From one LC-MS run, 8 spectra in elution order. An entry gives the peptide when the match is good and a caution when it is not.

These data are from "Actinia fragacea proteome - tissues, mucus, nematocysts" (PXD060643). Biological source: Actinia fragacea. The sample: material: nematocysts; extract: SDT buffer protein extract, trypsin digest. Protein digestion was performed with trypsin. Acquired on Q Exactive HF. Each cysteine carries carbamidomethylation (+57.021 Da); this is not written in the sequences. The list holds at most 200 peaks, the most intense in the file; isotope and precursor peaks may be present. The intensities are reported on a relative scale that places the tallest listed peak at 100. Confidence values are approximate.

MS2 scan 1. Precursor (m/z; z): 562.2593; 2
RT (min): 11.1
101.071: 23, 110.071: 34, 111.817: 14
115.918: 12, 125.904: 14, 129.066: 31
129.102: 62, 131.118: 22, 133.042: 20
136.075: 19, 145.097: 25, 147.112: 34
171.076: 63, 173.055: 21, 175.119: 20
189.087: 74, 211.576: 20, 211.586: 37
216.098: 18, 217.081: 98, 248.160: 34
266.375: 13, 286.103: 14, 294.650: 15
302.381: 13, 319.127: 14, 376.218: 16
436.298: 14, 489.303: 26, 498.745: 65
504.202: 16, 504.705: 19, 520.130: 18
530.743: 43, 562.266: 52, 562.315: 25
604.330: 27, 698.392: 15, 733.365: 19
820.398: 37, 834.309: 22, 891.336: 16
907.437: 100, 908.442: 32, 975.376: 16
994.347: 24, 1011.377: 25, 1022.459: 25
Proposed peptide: TDSSEDLQTK
P(correct): 99%
Competing matches: none
Modified residues: none; Calculated mass: 1122.5041 Da; Source protein: Sperm-associated antigen 6 (LOC116290057, A0A6P8HJY2)
Ions assigned:
imm Q: 101.071
y1-H2O: 129.102
y1: 147.112
a2: 189.087
b2: 217.081
y2: 248.160
b3-H2O: 286.103
y3: 376.218
y4: 489.303
y5: 604.330
y6: 733.365
y7: 820.398
y8: 907.437
y8 iso1: 908.442
y9: 1022.459

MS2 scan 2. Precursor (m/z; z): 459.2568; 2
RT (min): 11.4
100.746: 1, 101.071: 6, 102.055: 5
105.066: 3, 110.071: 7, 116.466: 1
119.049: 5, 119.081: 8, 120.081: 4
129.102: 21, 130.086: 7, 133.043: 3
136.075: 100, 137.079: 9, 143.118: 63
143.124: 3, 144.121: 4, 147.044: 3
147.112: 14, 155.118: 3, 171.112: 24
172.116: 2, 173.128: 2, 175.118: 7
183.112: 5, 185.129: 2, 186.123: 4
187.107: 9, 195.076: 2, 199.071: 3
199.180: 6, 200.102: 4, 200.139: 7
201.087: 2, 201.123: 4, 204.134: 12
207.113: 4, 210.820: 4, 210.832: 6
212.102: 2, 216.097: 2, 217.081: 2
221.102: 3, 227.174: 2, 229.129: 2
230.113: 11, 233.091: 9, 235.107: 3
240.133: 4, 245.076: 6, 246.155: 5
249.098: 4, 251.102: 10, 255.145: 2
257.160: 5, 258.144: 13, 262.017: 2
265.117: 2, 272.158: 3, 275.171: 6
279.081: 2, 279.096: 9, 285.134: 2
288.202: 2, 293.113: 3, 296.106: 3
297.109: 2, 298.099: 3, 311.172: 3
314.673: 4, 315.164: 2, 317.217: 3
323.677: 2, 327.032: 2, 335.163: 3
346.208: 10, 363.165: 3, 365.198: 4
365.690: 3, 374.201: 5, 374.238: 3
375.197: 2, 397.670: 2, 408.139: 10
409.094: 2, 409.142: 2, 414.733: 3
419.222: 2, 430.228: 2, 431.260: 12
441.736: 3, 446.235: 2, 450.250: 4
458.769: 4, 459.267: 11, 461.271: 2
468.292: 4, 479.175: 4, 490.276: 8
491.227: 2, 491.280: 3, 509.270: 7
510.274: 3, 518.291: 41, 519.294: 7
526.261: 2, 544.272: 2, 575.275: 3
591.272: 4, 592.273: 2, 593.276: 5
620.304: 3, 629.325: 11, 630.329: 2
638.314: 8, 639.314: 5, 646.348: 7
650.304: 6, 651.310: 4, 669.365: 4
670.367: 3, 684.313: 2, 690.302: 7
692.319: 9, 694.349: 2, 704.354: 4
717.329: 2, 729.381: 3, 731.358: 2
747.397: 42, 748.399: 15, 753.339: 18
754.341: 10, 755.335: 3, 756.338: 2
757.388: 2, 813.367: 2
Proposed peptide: AVTQSGGLGK
P(correct): 99%
Competing matches: none
Modified residues: none; Calculated mass: 916.4978 Da; Source protein: dCMP deaminase (LOC116286849, A0A6P8H1R2)
Ions assigned:
imm Q: 101.071
y1-H2O: 129.102
y1-NH3: 130.086
a2: 143.118
a2 iso1: 144.121
y1: 147.112
b2: 171.112
b2 iso1: 172.116
y2-H2O: 186.123
y2-NH3: 187.107
y2: 204.134
b3: 272.158
y7-H2O++: 314.673
y7-NH3++: 315.164
y3: 317.217
y7++: 323.677
y8-H2O++: 365.198
y8-NH3++: 365.690
y8++: 374.201
y4: 374.238
y9-H2O++: 414.733
y5: 431.260
precursor-H2O++: 450.250
y6: 518.291
y6 iso1: 519.294
b6-H2O: 526.261
b6: 544.272
y7-NH3: 629.325
y7-NH3 iso1: 630.329
y7: 646.348
y8-H2O: 729.381
y8: 747.397
y8 iso1: 748.399

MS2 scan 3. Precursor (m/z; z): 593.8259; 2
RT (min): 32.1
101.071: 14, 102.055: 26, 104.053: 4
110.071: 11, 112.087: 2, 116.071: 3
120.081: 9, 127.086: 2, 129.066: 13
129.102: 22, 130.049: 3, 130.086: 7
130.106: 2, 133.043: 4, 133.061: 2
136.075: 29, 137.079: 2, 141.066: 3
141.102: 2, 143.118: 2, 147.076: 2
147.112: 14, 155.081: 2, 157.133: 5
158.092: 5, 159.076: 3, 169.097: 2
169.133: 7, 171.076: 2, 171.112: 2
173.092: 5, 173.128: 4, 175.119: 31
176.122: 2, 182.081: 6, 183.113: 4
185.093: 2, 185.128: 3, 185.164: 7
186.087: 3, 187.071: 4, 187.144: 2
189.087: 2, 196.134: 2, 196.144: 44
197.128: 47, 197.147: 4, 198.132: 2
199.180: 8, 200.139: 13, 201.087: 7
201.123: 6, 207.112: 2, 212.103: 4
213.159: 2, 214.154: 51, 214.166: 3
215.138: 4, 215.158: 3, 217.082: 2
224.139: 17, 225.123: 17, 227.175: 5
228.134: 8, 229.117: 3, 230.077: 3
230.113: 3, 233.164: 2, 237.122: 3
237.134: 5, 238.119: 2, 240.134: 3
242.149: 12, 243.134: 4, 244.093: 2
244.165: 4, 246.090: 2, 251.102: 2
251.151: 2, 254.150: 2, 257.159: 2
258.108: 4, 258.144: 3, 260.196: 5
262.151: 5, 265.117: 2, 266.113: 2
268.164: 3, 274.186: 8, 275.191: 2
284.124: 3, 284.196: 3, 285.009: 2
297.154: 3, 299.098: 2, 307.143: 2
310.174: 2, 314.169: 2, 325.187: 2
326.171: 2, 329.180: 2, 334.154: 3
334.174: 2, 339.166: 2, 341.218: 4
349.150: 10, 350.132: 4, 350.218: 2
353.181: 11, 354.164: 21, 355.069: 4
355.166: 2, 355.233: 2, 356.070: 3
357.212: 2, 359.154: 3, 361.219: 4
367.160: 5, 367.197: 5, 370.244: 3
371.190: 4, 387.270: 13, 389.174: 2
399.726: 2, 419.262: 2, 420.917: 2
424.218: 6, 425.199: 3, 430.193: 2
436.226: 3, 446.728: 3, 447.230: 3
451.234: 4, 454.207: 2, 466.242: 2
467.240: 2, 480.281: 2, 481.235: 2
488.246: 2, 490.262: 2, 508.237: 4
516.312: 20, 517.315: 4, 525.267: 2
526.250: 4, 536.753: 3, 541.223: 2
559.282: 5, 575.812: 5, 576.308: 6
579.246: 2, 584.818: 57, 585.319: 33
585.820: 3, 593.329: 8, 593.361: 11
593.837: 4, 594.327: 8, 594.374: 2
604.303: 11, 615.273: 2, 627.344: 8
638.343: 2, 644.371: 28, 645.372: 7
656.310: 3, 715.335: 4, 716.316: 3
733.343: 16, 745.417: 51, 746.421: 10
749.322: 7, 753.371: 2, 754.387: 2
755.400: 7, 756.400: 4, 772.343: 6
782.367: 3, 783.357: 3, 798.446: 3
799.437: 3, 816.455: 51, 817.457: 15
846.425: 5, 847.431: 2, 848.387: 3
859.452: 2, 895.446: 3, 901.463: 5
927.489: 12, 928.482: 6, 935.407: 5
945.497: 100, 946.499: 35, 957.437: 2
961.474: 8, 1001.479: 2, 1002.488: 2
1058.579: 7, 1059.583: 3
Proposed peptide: QIEATQELVR
P(correct): 99%
Competing matches: none
Modified residues: none; Calculated mass: 1185.6354 Da; Source protein: U5 small nuclear ribonucleoprotein 200 kDa helicase (LOC116302199, A0A6P8IKU8)
Ions assigned:
a1: 101.071
imm E: 102.055
imm R-NH3: 112.087
internal-AT-H2O: 155.081
y1-NH3: 158.092
internal-AT: 173.092
y1: 175.119
y1 iso1: 176.122
internal-LV-CO: 185.164
internal-EA: 201.087
internal-TQ-H2O: 212.103
internal-LV: 213.159
a2: 214.154
internal-IE-CO: 215.138
a2 iso1: 215.158
b2-H2O: 224.139
b2-NH3: 225.123
internal-TQ: 230.113
b2: 242.149
internal-IE: 243.134
y2-NH3: 257.159
internal-QE: 258.108
y2: 274.186
y2 iso1: 275.191
internal-IEA: 314.169
b3-H2O: 353.181
b3-NH3: 354.164
b3-NH3 iso1: 355.166
internal-TQE: 359.154
y3-NH3: 370.244
b3: 371.190
y3: 387.270
y7-H2O++: 399.726
b4-H2O: 424.218
b4-NH3: 425.199
internal-EATQ: 430.193
y4: 516.312
y4 iso1: 517.315
b5-H2O: 525.267
b5-NH3: 526.250
precursor-H2O++: 584.818
precursor-H2O++ iso1: 585.319
precursor-H2O++ iso2: 585.820
y5-NH3: 627.344
y5: 644.371
y5 iso1: 645.372
y6: 745.417
y6 iso1: 746.421
b7-H2O: 782.367
b7-NH3: 783.357
y7-H2O: 798.446
y7: 816.455
y7 iso1: 817.457
b8-H2O: 895.446
y8-H2O: 927.489
y8: 945.497
y8 iso1: 946.499
y9: 1058.579
y9 iso1: 1059.583
Further peaks fit a co-eluting peptide: NILVGDGNVCK/2 at m/z 594.81, with y1 147.112, b2 228.134, y2 307.143, b3 341.218, y7 749.322, y8 848.387, y9 961.474

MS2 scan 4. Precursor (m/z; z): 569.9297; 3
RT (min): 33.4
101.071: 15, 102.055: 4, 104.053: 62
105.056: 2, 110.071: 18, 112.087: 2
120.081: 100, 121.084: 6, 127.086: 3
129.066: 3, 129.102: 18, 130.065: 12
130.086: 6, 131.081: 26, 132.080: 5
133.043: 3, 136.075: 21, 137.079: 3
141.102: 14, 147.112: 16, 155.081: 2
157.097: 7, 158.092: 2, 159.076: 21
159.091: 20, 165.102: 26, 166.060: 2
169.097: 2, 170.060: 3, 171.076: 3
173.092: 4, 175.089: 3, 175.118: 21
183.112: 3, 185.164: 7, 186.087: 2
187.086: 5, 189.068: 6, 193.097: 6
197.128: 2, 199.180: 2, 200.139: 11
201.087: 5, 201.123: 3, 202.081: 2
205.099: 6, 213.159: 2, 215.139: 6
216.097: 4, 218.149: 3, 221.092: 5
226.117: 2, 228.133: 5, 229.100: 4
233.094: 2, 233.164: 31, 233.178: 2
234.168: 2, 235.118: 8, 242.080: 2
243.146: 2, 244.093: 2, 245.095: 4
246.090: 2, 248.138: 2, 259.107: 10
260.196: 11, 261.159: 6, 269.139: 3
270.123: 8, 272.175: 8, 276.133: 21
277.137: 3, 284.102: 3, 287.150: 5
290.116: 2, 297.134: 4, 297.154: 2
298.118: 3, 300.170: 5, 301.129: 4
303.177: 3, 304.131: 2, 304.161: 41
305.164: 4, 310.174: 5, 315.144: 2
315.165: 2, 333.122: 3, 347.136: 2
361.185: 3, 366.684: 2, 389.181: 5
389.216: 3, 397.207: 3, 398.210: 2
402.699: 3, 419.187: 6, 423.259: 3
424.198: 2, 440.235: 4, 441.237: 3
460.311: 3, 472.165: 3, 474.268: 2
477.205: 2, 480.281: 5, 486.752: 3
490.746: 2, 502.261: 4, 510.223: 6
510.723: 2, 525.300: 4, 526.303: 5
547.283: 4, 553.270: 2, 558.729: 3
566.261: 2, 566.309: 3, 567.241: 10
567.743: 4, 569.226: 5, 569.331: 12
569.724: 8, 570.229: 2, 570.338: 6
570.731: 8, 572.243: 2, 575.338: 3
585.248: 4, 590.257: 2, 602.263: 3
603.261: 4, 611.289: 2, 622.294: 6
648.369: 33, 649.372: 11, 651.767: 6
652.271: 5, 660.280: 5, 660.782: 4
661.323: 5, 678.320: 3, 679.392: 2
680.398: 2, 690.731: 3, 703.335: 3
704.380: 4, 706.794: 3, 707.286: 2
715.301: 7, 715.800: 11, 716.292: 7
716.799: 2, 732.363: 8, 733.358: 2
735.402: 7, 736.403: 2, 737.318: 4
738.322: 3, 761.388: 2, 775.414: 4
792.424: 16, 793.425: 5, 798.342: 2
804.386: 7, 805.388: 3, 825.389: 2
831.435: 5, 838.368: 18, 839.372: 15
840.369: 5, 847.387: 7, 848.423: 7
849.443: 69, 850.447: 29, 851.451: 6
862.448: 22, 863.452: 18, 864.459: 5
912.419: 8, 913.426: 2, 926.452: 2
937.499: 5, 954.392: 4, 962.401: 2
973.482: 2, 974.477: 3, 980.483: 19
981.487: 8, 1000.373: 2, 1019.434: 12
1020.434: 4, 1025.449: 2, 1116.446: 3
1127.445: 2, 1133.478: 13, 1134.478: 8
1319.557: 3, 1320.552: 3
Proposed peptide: IFQWNGDDANKDER
P(correct): 99%
Competing matches: none
Modified residues: none; Calculated mass: 1706.7649 Da; Source protein: Gelsolin-like protein 1 (LOC116300249, A0A6P8I8P5)
Ions assigned:
imm Q: 101.071
imm E: 102.055
imm R-NH3: 112.087
imm F: 120.081
imm F iso1: 121.084
y1-NH3: 158.092
imm W: 159.091
y1: 175.118
a2: 233.164
a2 iso1: 234.168
b2-H2O: 243.146
b2: 261.159
y2: 304.161
y2 iso1: 305.164
y6++: 366.684
b3: 389.216
y3: 419.187
y7++: 424.198
y9++: 510.223
y9++ iso1: 510.723
y4: 547.283
y10-NH3++: 558.729
y10++: 567.241
y10++ iso1: 567.743
y11-NH3++: 651.767
y11-NH3++ iso1: 652.271
y11++: 660.280
y11++ iso1: 660.782
y5: 661.323
y12-H2O++: 715.301
y12-NH3++: 715.800
y6: 732.363
y7: 847.387
y9: 1019.434
y9 iso1: 1020.434
y10-NH3: 1116.446
y10: 1133.478
y10 iso1: 1134.478
y11: 1319.557
y11 iso1: 1320.552

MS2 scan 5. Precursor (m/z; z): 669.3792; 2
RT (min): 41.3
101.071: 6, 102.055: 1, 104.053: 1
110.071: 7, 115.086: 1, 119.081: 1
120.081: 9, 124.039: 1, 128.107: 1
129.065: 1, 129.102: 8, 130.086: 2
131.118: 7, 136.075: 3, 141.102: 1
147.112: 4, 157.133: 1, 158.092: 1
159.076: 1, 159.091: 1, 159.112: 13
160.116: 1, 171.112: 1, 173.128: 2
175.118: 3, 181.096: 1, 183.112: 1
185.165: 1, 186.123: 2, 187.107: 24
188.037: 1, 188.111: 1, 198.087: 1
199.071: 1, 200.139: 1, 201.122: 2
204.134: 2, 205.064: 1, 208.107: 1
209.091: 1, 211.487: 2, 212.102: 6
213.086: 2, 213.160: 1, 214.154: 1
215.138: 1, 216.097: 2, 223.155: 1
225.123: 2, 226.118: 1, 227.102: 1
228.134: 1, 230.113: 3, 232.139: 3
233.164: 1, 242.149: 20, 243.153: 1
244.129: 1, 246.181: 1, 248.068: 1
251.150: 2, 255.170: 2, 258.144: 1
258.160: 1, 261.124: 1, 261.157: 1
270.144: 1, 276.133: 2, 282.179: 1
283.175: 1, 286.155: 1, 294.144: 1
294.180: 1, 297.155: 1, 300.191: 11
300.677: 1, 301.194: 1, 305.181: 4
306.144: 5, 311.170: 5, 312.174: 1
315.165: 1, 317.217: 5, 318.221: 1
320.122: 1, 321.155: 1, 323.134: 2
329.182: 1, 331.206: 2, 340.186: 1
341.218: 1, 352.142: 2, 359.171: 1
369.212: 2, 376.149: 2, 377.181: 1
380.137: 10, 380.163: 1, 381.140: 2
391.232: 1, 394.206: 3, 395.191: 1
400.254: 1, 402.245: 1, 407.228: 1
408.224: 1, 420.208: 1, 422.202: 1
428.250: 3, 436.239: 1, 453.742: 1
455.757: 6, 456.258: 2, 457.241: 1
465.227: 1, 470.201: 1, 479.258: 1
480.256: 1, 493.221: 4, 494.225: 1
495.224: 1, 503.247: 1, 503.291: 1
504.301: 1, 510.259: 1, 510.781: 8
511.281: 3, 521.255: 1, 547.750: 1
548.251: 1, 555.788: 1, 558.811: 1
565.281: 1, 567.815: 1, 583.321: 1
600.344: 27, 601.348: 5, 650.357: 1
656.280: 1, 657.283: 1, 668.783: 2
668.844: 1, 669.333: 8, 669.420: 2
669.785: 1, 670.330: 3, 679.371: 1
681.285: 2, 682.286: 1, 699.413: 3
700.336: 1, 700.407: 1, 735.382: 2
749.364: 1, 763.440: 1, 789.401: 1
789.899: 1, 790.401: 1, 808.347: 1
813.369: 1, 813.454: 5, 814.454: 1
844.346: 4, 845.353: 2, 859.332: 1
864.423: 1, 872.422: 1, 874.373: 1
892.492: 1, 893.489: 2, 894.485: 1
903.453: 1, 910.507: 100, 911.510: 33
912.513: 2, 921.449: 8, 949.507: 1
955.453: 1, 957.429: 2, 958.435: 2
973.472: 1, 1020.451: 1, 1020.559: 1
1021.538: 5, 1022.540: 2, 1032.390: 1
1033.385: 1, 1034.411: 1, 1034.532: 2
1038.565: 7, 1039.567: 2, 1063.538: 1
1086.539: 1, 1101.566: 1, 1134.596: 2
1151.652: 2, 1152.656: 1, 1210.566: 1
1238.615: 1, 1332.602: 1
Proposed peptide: SVLQPNVPTAVGR
P(correct): 99%
Competing matches: none
Modified residues: none; Calculated mass: 1336.7463 Da; Source protein: cGMP-dependent protein kinase (LOC116289897, A0A6P8H8D0)
Ions assigned:
imm Q: 101.071
y1-NH3: 158.092
a2: 159.112
a2 iso1: 160.116
internal-AV: 171.112
y1: 175.118
internal-VL-CO: 185.165
b2: 187.107
b2 iso1: 188.111
internal-PN: 212.102
internal-VL: 213.160
internal-LQ-CO: 214.154
internal-QP: 226.118
internal-AVG: 228.134
y2: 232.139
internal-LQ: 242.149
internal-LQ iso1: 243.153
internal-PTA: 270.144
b3-H2O: 282.179
b3: 300.191
y6++: 300.677
b3 iso1: 301.194
internal-PNV: 311.170
internal-PNV iso1: 312.174
internal-TAVG: 329.182
y3: 331.206
internal-VLQ: 341.218
internal-VPTA: 369.212
a4: 400.254
y4: 402.245
y8++: 407.228
internal-PNVP: 408.224
b4: 428.250
y9++: 455.757
y9++ iso1: 456.258
y5: 503.291
y10-H2O++: 510.781
y10-H2O++ iso1: 511.281
y11-NH3++: 567.815
y6-NH3: 583.321
y6: 600.344
y6 iso1: 601.348
y7: 699.413
y8: 813.454
y8 iso1: 814.454
y9-H2O: 892.492
y9-NH3: 893.489
y9-NH3 iso1: 894.485
y9: 910.507
y9 iso1: 911.510
y9 iso2: 912.513
y10-H2O: 1020.559
y10-NH3: 1021.538
y10-NH3 iso1: 1022.540
y10: 1038.565
y10 iso1: 1039.567
y11: 1151.652
y11 iso1: 1152.656
Further peaks fit a co-eluting peptide: GM(ox)ANGEIAVFASR/2 at m/z 669.83, with b2 205.064, y4 480.256, y6 650.357, y7 763.440, y9 949.507

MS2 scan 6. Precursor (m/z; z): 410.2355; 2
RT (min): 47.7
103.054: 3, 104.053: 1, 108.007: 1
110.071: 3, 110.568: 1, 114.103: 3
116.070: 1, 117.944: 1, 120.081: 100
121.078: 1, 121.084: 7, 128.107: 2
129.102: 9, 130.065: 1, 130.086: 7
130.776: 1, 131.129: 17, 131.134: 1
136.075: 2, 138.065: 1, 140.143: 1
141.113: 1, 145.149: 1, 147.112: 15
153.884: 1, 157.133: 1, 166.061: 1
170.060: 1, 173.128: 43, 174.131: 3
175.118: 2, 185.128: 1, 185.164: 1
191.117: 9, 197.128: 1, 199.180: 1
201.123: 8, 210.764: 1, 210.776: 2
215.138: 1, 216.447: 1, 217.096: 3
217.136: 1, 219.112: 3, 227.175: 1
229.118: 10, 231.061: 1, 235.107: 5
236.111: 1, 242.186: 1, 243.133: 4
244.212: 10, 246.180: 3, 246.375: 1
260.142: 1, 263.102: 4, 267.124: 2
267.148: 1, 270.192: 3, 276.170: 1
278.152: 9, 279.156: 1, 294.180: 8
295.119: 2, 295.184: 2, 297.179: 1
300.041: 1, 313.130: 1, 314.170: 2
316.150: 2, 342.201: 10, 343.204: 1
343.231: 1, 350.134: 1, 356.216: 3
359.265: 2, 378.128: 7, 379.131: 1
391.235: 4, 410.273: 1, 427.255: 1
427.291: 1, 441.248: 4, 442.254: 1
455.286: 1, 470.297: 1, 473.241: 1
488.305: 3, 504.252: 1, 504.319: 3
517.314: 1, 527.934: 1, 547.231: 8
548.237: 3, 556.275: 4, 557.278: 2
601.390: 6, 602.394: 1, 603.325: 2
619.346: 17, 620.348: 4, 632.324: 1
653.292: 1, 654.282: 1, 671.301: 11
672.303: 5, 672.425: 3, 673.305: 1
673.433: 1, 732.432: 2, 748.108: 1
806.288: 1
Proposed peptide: SLDLLMK
P(correct): 75%
Competing matches: SLDIIMK (prob. 25%)
The I/L forms fit the peaks equally well.
Ions assigned for the first candidate:
imm M: 104.053
y1-H2O: 129.102
y1-NH3: 130.086
y1: 147.112
a2: 173.128
a2 iso1: 174.131
b2: 201.123
y2-H2O: 260.142
y2: 278.152
y2 iso1: 279.156
b3: 316.150
internal-LDL: 342.201
internal-LDL iso1: 343.204
y3: 391.235
internal-LDLL: 455.286
internal-DLLM: 473.241
y4: 504.319
y5: 619.346
y5 iso1: 620.348
y6: 732.432

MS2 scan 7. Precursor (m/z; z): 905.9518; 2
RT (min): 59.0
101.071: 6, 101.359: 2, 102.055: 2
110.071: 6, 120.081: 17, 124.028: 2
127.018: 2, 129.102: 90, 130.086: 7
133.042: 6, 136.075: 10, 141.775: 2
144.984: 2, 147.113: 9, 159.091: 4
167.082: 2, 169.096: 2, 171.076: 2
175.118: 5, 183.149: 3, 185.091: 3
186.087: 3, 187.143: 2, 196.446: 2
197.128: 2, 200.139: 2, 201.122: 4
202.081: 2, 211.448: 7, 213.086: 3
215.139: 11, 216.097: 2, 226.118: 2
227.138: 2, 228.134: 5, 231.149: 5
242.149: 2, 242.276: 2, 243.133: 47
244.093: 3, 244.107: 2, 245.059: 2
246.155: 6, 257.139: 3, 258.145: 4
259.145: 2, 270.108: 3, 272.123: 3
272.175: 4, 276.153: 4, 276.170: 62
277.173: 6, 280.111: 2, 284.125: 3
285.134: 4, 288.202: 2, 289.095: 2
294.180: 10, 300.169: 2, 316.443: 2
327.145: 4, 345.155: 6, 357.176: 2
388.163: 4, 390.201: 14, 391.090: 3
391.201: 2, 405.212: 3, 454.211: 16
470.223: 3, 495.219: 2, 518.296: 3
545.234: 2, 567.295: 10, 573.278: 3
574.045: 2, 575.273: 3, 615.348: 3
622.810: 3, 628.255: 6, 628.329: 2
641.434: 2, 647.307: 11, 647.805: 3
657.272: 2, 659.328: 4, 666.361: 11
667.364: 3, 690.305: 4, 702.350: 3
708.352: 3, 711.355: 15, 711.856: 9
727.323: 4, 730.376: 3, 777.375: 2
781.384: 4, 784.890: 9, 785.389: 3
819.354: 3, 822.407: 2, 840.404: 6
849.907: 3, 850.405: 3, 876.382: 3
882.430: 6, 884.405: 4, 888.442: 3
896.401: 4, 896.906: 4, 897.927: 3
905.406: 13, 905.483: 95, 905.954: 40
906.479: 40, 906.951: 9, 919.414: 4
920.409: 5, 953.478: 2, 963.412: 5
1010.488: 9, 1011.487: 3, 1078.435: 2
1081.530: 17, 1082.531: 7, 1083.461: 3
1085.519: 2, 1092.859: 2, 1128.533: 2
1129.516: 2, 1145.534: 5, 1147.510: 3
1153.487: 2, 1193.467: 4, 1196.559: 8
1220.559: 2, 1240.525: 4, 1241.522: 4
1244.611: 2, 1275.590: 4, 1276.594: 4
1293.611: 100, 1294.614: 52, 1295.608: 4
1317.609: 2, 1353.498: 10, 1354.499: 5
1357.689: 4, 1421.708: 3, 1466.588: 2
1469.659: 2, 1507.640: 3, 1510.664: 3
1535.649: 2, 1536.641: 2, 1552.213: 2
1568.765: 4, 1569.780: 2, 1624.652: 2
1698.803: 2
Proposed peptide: IEFKPDAGATDVLCFK
P(correct): 99%
Competing matches: none
Modified residues: only the fixed ones; Calculated mass: 1809.8971 Da; Source protein: Xylose isomerase (LOC116290900, A0A6P8HMK7)
Ions assigned:
imm E: 102.055
imm F: 120.081
y1-H2O: 129.102
y1-NH3: 130.086
imm C(cam): 133.042
y1: 147.113
internal-PD-CO: 185.091
internal-PD: 213.086
a2: 215.139
b2: 243.133
internal-DAG: 244.093
y2-H2O: 276.170
y2-H2O iso1: 277.173
internal-PDA: 284.125
y2: 294.180
b3: 390.201
b3 iso1: 391.201
internal-EFK: 405.212
y3: 454.211
b4: 518.296
y4: 567.295
b11++: 573.278
b5: 615.348
b12++: 622.810
y12++: 647.307
y12++ iso1: 647.805
y5: 666.361
y5 iso1: 667.364
y13-H2O++: 702.350
y13++: 711.355
y13++ iso1: 711.856
b6: 730.376
y6: 781.384
y14++: 784.890
y14++ iso1: 785.389
y15-H2O++: 840.404
y7: 882.430
precursor++: 905.954
y8: 953.478
y9: 1010.488
y9 iso1: 1011.487
y10: 1081.530
y10 iso1: 1082.531
b11: 1145.534
y11: 1196.559
b12: 1244.611
y12-H2O: 1275.590
y12-H2O iso1: 1276.594
y12: 1293.611
y12 iso1: 1294.614
y12 iso2: 1295.608
b13: 1357.689
y13: 1421.708
y14: 1568.765
y14 iso1: 1569.780

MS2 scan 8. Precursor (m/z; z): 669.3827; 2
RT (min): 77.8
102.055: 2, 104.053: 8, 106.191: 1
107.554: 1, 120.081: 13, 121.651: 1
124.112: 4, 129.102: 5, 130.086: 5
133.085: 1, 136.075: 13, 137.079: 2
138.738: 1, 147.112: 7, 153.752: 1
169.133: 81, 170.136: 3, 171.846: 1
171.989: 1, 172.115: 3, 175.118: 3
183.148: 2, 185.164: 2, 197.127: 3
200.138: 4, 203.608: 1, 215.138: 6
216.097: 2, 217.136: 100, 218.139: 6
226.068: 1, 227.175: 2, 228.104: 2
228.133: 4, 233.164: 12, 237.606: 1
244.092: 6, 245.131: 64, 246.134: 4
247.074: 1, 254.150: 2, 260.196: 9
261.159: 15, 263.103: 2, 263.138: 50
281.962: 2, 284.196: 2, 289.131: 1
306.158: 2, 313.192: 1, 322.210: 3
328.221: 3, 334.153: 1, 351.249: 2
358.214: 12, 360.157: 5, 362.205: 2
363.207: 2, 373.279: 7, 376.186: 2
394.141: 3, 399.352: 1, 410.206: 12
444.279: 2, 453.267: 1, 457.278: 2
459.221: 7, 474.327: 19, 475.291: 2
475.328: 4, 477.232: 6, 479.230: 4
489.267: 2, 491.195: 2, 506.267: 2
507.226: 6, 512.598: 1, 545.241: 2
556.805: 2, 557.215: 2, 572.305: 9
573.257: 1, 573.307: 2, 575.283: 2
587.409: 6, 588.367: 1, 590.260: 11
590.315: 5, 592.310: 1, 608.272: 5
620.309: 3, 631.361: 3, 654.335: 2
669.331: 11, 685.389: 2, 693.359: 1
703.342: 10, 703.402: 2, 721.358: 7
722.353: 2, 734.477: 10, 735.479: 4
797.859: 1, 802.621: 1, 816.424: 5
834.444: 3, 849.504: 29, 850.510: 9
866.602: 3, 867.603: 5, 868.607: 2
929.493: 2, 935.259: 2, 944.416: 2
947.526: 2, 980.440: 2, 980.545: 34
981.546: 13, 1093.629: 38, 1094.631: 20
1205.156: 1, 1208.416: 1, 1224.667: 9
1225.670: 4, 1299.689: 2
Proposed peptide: LMLMDFITLLK
P(correct): 99%
Competing matches: none
Modified residues: none; Calculated mass: 1336.7499 Da; Source protein: Uncharacterized protein LOC116288165 isoform X1 (LOC116288165, A0A6P8HDY0)
Ions assigned:
imm M: 104.053
imm F: 120.081
y1-H2O: 129.102
y1-NH3: 130.086
y1: 147.112
internal-IT-H2O: 197.127
internal-IT: 215.138
a2: 217.136
a2 iso1: 218.139
internal-LL: 227.175
internal-FI-CO: 233.164
b2: 245.131
b2 iso1: 246.134
internal-MD: 247.074
y2: 260.196
internal-FI: 261.159
internal-DF: 263.103
internal-ITL: 328.221
b3: 358.214
internal-LMD: 360.157
internal-FIT: 362.205
y3: 373.279
internal-DFI: 376.186
internal-MDF: 394.141
y4: 474.327
internal-FITL: 475.291
y4 iso1: 475.328
internal-DFIT: 477.232
internal-MLMD: 491.195
internal-LMDF: 507.226
y5: 587.409
y6: 734.477
y6 iso1: 735.479
y7: 849.504
y7 iso1: 850.510
y8: 980.545
y8 iso1: 981.546
y9: 1093.629
y9 iso1: 1094.631
y10: 1224.667
y10 iso1: 1225.670